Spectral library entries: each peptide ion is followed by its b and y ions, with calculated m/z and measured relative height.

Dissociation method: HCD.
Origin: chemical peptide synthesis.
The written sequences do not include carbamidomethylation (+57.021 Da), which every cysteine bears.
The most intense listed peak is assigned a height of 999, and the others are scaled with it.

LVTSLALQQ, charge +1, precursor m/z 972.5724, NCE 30
147.08 110 y1
213.16 260 b2
275.14 330 y2
314.21 210 b3
388.22 160 y3
401.24 250 b4
459.26 90 y4
514.32 330 b5
572.34 30 y5
585.36 999 b6
698.44 270 b7
826.50 60 b8

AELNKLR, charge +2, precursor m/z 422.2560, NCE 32
175.12 200 y1
201.09 420 b2
265.67 70 y4^2
288.20 150 y2
314.17 20 b3
322.22 240 y5^2
386.74 90 y6^2
416.30 230 y3
530.34 689 y4
643.42 999 y5
772.47 140 y6

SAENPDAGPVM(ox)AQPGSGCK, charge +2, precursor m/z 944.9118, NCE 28
147.11 10 y1
159.08 50 b2
288.12 70 b3
307.14 20 y2
364.16 70 y3
402.16 160 b4
451.20 30 y4
499.21 20 b5
508.22 30 y5
574.27 40 y11^2
602.78 30 y12^2
605.27 999 y6
614.24 70 b6
638.29 30 y13^2
685.28 170 b7
733.33 70 y7
742.30 120 b8
744.33 919 y15^2
801.36 180 y16^2
804.37 110 y8
865.88 50 y17^2
938.42 50 b10
951.40 120 y9
1050.47 10 y10
1085.46 30 b11
1147.52 260 y11
1156.49 40 b12
1204.54 400 y12
1275.58 110 y13
1284.55 160 b13
1390.61 40 y14
1487.66 160 y15

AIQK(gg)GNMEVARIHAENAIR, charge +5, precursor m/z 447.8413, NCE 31
175.12 210 y1
185.13 240 b2
278.17 20 b4^2
288.20 70 y2
313.19 40 b3
337.19 20 y6^2
359.24 100 y3
384.22 30 y10^3
405.71 70 y7^2
417.24 100 y11^3
460.26 80 y12^3
462.26 40 y8^2
473.28 440 y4
503.94 150 y13^3
540.31 70 y9^2
541.95 60 y14^3
560.96 240 y15^3
575.83 609 y10^2
602.33 260 y5
625.36 999 y11^2
641.67 80 y16^3
673.36 300 y6
689.88 869 y12^2
755.40 260 y13^2
810.42 50 y7
812.42 50 y14^2
840.93 190 y15^2